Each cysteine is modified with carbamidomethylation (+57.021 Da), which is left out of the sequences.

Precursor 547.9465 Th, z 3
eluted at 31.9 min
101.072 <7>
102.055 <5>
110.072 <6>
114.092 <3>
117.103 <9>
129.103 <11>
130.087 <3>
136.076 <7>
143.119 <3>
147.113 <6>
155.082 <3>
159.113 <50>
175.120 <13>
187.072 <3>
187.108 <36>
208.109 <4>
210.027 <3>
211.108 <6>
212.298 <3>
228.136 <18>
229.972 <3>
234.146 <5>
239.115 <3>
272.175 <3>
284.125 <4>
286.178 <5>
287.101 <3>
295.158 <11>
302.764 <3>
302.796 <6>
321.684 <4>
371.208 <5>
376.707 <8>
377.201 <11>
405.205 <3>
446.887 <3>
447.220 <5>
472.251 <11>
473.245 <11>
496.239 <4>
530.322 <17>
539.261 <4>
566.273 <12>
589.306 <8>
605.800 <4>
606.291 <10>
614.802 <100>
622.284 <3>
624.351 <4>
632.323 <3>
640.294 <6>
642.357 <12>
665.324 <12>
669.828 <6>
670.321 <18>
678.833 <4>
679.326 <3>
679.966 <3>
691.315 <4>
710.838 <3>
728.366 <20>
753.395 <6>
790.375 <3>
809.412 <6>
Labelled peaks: 175.120 is y1+ +R, 589.306 is y4+ +ERE, 295.158 is y4++, 473.245 is y8++, 566.273 is y10++ +GE, 614.802 is y11++ +P, 678.833 is y12++ +Q, 728.366 is y13++ +V, 187.108 is b2+ +SV, 286.178 is b3+ +V, 669.828 is b13++, 605.800 is y11-H2O++, 606.291 is y11-NH3++, 670.321 is y12-NH3++, 159.113 is a2+, 155.082 is int PG, 187.072 is int GE, 228.136 is int VQ, 284.125 is int PGE, 101.072 is imm. Q, 102.055 is imm. E
Candidates, best first:
#1 SVVQPGEGIADERER (prob. 0.99)
PTMs: none; Molecular formula: C67H112N22O26; Theoretical neutral mass: 1640.8118 Da; Precursor mass error: +3.6 ppm; Cleavages seen: 8 of 14; From protein: Regulating synaptic membrane exocytosis protein 1 (Rims1, Q9JIR4); Protein's organism: Rattus norvegicus; Measured neutral mass: 1640.818 Da; Order taken from the database: S1-V2, G6-E7, G8-D11, E12-R13

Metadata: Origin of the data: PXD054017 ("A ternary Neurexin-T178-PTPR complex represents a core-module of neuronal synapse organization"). Species in the dataset: Mus musculus and Rattus norvegicus. The protease used was trypsin. Fragmentation = HCD.